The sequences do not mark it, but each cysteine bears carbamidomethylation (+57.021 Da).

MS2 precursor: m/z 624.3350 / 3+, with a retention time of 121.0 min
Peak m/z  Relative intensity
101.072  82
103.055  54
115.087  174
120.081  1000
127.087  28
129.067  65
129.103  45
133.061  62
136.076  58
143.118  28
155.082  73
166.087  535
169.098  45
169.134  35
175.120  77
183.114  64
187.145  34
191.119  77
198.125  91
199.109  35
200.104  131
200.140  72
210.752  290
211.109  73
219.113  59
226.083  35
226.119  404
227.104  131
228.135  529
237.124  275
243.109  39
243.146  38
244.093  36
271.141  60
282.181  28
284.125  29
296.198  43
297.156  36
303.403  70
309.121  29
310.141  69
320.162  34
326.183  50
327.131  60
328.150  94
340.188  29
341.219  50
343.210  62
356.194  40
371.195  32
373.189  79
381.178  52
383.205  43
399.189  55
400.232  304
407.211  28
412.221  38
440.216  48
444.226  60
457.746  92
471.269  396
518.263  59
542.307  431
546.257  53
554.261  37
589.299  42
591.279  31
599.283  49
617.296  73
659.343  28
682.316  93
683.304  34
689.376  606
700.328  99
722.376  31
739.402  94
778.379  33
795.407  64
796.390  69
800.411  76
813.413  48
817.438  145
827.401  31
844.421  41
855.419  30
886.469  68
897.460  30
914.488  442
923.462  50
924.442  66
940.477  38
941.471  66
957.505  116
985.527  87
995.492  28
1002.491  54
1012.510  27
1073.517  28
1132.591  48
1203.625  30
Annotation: 120.081 is imm(F); 689.376 is y7; 228.135 is b2; 914.488 is y9; 542.307 is y6; 226.119 is int PQ; 471.269 is y5; 400.232 is y4; 817.438 is y8; 227.104 is int PE; 200.104 is int AAG; 957.505 is b9; 328.150 is int PET; 739.402 is b7; 457.746 is y9++; 198.125 is int PQ-CO; 985.527 is y10; 101.072 is imm(Q); 373.189 is int PQF; 191.119 is int AF-CO; 175.120 is y1; 800.411 is y8-NH3; 155.082 is int GP; 617.296 is int PETAFA; 211.109 is b2-NH3; 200.140 is a2; 310.141 is int PET-H2O; 886.469 is b8; 129.067 is int AG; 343.210 is y3; 444.226 is int FAPQ; 219.113 is int AF; 399.189 is int PETA; 546.257 is int PETAF; 326.183 is y3-NH3; 341.219 is b3; 1132.591 is y11; 169.098 is int AP; 383.205 is y4-NH3; 940.477 is b9-NH3; 297.156 is int APQ; 199.109 is int PE-CO; 320.162 is int TAF; 722.376 is b7-NH3; 897.460 is y9-NH3; 1203.625 is y12; 340.188 is int LPE; 127.087 is int GP-CO
Putative peptide: LNLPETAFAPQFAAGPAR
Estimated confidence: high, 99%
Elemental formula: C86H131N23O24
Intensity explained: 66%
Protein match: GM03767p (mRpL12, Q9VSR5)
Protein positions: 78-95
Precursor neutral mass: 1869.983 Da
Order not shown by the fragments: L1-N2, P4-T6, P16-A17

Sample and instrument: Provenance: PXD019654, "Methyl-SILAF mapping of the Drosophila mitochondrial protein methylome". The sample originates from Drosophila melanogaster. The peptides come from proteins digested with trypsin. Peptide fragmentation: HCD.